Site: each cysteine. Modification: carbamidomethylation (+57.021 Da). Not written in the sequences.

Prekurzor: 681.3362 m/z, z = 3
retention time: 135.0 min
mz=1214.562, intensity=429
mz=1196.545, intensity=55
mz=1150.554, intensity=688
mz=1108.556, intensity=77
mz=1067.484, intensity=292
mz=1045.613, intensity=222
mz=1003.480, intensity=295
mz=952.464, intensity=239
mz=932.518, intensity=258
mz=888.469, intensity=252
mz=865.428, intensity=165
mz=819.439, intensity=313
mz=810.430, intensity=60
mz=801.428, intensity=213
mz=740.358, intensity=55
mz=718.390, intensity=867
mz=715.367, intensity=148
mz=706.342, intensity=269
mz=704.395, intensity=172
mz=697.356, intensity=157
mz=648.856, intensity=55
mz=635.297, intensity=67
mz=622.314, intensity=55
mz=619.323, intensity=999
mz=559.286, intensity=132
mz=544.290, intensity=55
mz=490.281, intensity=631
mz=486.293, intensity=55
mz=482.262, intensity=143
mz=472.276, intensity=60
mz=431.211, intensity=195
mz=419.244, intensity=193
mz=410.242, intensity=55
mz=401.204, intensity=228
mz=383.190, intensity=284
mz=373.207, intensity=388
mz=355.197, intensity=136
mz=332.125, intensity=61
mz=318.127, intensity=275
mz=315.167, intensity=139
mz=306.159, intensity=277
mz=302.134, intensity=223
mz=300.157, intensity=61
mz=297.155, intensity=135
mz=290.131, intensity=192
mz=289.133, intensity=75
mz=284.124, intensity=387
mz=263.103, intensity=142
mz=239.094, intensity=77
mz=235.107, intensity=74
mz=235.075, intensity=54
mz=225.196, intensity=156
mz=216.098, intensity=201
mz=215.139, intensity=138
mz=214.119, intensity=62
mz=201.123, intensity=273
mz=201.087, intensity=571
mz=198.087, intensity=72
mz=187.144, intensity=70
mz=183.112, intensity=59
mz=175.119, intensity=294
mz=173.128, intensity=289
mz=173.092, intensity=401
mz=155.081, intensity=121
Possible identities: {"AETVVNTIFDSM[+15.9949]VEALMR": 0.99}
Formula: C87H144N22O30S2
Matched intensity: 75%
Neutral mass: 2040.987 Da
Stretches of unproven order: A1-E2, V5-T7
Annotation: 175.12 = y1 +R | 306.16 = y2 +M | 419.24 = y3 +L | 490.28 = y4 +A | 619.32 = y5 +E | 718.39 = y6 +V | 865.43 = y7 +M[+15.9949] | 952.46 = y8 +S | 1067.48 = y9 +D | 1214.56 = y10 +F | 201.09 = b2 +AE | 302.13 = b3 +T | 401.20 = b4 +V | 715.37 = b7 +VNT | 289.13 = y2-NH3 | 801.43 = y7-CH4SO | 1150.55 = y10-CH4SO | 1196.55 = y10-H2O | 706.34 = y12-NH3++ | 284.12 = b3-H2O | 383.19 = b4-H2O | 482.26 = b5-H2O | 697.36 = b7-H2O | 810.43 = b8-H2O | 173.09 = a2 | 373.21 = a4 | 173.13 = internal TV-CO | 183.11 = internal TV-H2O | 187.14 = internal TI-CO | 198.09 = internal NT-H2O | 201.12 = internal TV | 214.12 = internal VN | 215.14 = internal TI | 216.10 = internal NT | 235.08 = internal SM[+15.9949] | 235.11 = internal FD-CO | 263.10 = internal FD | 297.16 = internal VNT-H2O | 300.16 = internal VEA | 315.17 = internal VNT
Probable co-eluting peptide: MWLIIFPEGTR, 2+, precursor 681.87. Ions: 318.13 = b2 | 431.21 = b3 | 559.29 = y5 | 819.44 = y7 | 932.52 = y8

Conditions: Conditions of this sample: organism: Bdellovibrio bacteriovorus; material: cells; extract: whole cell extract; method: Q Exactive, HCD, 120 min gradient. Protein digestion was performed with trypsin. Fragmentation mode: HCD.